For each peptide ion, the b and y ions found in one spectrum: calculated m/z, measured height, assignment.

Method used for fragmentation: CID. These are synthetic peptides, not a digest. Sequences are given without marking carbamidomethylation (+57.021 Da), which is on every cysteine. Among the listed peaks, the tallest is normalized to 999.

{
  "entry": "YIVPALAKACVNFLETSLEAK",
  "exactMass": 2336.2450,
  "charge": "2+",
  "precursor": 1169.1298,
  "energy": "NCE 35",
  "peaks": {"544.313": [20, "b5"], "547.309": [20, "y5"], "648.356": [60, "y6"], "657.397": [40, "b6"], "728.434": [50, "b7"], "777.399": [50, "y7"], "805.416": [20, "y14^2+"], "840.935": [20, "y15^2+"], "845.455": [10, "b15^2+"], "856.529": [20, "b8"], "890.483": [50, "y8"], "895.979": [10, "b16^2+"], "897.477": [30, "y16^2+"], "927.566": [90, "b9"], "932.995": [10, "y17^2+"], "939.495": [20, "b17^2+"], "981.522": [999, "y18^2+"], "996.037": [20, "b18^2+"], "1031.056": [190, "y19^2+"], "1037.551": [50, "y9"], "1060.558": [20, "b19^2+"], "1087.597": [40, "b10"], "1096.077": [30, "b20^2+"], "1151.594": [190, "y10"], "1186.665": [50, "b11"], "1250.663": [60, "y11"], "1300.708": [20, "b12"], "1410.693": [160, "y12"], "1447.777": [20, "b13"], "1481.730": [320, "y13"], "1560.861": [30, "b14"], "1609.825": [170, "y14"], "1680.863": [160, "y15"], "1689.903": [30, "b15"], "1790.951": [30, "b16"], "1793.947": [30, "y16"], "1864.984": [10, "y17"], "1962.036": [100, "y18"], "1991.067": [20, "b18"]}
}

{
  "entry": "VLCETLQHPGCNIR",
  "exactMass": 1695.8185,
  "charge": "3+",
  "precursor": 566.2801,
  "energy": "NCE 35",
  "peaks": {"213.160": [60, "b2"], "373.190": [30, "b3"], "427.208": [30, "y7^2+"], "491.245": [40, "b8^2+"], "502.233": [20, "b4"], "547.780": [60, "y9^2+"], "598.304": [70, "y10^2+"], "662.825": [190, "y11^2+"], "716.351": [40, "y6"], "742.840": [999, "y12^2+"], "799.382": [50, "y13^2+"]}
}

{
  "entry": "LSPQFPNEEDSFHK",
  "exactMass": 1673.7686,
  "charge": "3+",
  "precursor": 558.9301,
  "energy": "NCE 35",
  "peaks": {"201.123": [118, "b2"], "625.278": [59, "y10^2+"], "737.833": [999, "y12^2+"], "764.839": [29, "b13^2+"], "781.350": [59, "y13^2+"]}
}

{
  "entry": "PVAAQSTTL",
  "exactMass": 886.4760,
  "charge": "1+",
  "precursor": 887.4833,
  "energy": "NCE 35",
  "peaks": {"268.166": [140, "b3"], "334.197": [40, "y3"], "339.203": [210, "b4"], "421.229": [130, "y4"], "467.261": [719, "b5"], "549.288": [709, "y5"], "554.293": [250, "b6"], "620.325": [759, "y6"], "655.341": [500, "b7"], "691.362": [350, "y7"], "756.389": [999, "b8"], "790.430": [40, "y8"]}
}

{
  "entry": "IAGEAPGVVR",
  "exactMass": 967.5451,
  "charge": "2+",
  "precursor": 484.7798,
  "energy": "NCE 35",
  "peaks": {"175.119": [10, "y1"], "185.128": [230, "b2"], "242.150": [40, "b3"], "264.169": [10, "y5^2+"], "274.187": [60, "y2"], "371.193": [200, "b4"], "392.719": [50, "y8^2+"], "428.238": [50, "y9^2+"], "430.277": [20, "y4"], "442.230": [320, "b5"], "527.330": [699, "y5"], "539.282": [10, "b6"], "598.367": [420, "y6"], "695.372": [60, "b8"], "727.410": [60, "y7"], "784.431": [999, "y8"], "794.441": [20, "b9"], "855.468": [130, "y9"]}
}

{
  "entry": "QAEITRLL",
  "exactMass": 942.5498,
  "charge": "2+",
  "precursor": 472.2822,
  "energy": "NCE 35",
  "peaks": {"200.103": [60, "b2"], "245.186": [180, "y2"], "308.213": [20, "y5^2+"], "329.146": [70, "b3"], "350.193": [20, "b6^2+"], "372.734": [30, "y6^2+"], "401.287": [290, "y3"], "406.735": [270, "b7^2+"], "442.230": [40, "b4"], "502.335": [999, "y4"], "543.277": [30, "b5"], "615.419": [230, "y5"], "699.378": [170, "b6"], "744.461": [150, "y6"], "812.462": [270, "b7"], "815.499": [10, "y7"]}
}

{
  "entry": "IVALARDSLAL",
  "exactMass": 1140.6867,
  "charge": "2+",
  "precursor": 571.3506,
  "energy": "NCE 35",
  "peaks": {"203.139": [110, "y2"], "213.160": [90, "b2"], "284.197": [70, "b3"], "316.223": [30, "y3"], "370.227": [10, "b7^2+"], "397.281": [50, "b4"], "413.743": [30, "b8^2+"], "465.274": [40, "y9^2+"], "468.318": [40, "b5"], "470.285": [150, "b9^2+"], "505.803": [999, "b10^2+"], "514.809": [50, "y10^2+"], "518.282": [30, "y5"], "624.419": [50, "b6"], "674.383": [70, "y6"], "739.446": [30, "b7"], "745.420": [170, "y7"], "826.478": [110, "b8"], "858.504": [80, "y8"], "929.541": [390, "y9"], "939.562": [460, "b9"], "1010.599": [170, "b10"], "1028.610": [10, "y10"]}
}

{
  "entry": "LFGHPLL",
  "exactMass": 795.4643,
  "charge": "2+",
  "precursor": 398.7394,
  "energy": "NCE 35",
  "peaks": {"132.102": [40, "y1"], "261.160": [290, "b2"], "333.192": [180, "b6^2+"], "342.239": [230, "y3"], "455.240": [130, "b4"], "536.319": [999, "y5"], "665.377": [170, "b6"], "683.388": [250, "y6"]}
}

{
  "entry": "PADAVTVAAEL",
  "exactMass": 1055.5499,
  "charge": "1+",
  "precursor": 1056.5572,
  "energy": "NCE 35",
  "peaks": {"355.161": [110, "b4"], "454.230": [220, "b5"], "555.277": [90, "b6"], "603.335": [80, "y6"], "654.346": [260, "b7"], "725.383": [390, "b8"], "773.440": [20, "y8"], "796.420": [320, "b9"], "925.463": [999, "b10"]}
}

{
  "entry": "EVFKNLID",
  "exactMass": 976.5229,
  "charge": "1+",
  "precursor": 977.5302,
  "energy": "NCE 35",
  "peaks": {"376.187": [40, "b3"], "504.282": [110, "b4"], "602.351": [170, "y5"], "618.325": [100, "b5"], "731.409": [440, "b6"], "749.419": [250, "y6"], "844.493": [999, "b7"], "848.488": [40, "y7"]}
}